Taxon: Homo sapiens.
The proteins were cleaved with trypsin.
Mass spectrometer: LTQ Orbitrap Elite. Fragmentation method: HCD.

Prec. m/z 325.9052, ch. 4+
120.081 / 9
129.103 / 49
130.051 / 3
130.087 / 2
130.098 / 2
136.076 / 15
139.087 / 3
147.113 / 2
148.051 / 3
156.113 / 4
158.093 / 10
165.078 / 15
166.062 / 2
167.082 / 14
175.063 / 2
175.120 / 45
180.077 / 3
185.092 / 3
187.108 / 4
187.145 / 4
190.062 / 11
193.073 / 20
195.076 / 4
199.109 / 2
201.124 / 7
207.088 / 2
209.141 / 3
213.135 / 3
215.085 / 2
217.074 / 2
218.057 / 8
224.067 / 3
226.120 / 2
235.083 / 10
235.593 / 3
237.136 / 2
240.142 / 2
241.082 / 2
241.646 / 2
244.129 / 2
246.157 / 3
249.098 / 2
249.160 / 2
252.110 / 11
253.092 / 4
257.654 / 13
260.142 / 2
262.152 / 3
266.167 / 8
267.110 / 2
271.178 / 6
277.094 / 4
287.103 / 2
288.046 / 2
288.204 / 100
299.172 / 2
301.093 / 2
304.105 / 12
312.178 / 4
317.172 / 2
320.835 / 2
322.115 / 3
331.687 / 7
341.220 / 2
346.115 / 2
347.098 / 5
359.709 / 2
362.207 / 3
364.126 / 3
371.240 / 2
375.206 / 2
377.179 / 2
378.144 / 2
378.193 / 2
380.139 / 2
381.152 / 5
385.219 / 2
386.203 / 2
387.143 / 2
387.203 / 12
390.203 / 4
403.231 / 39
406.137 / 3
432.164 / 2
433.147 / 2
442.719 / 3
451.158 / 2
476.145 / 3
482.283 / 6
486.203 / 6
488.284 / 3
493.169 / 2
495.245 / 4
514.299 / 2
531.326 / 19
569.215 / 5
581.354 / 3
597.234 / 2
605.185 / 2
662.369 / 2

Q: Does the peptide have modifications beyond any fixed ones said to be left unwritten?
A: Modifications to report: none.

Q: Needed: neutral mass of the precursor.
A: It comes to 1299.592 Da, via (m/z − 1.00728) × 4.

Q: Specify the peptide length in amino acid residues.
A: 10 amino acid residues.

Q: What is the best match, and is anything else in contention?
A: NHEEEMKDLR (prob. 99%)

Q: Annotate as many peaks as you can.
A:
- y1-NH3, 158.093
- y1, 175.120
- b2-NH3, 235.083
- int KD, 244.129
- int HE-H2O, 249.098
- b2, 252.110
- y4-NH3(2+), 257.654
- int MK, 260.142
- y4(2+), 266.167
- int HE, 267.110
- y2-NH3, 271.178
- y2, 288.204
- y5(2+), 331.687
- b3-NH3, 364.126
- b3, 381.152
- y3-H2O, 385.219
- y3-NH3, 386.203
- y6-H2O(2+), 387.203
- y3, 403.231
- b4-NH3, 493.169
- y4-NH3, 514.299
- y4, 531.326
- y5, 662.369

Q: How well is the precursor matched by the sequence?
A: The theoretical m/z is 325.9042, which gives an error of +3.0 ppm.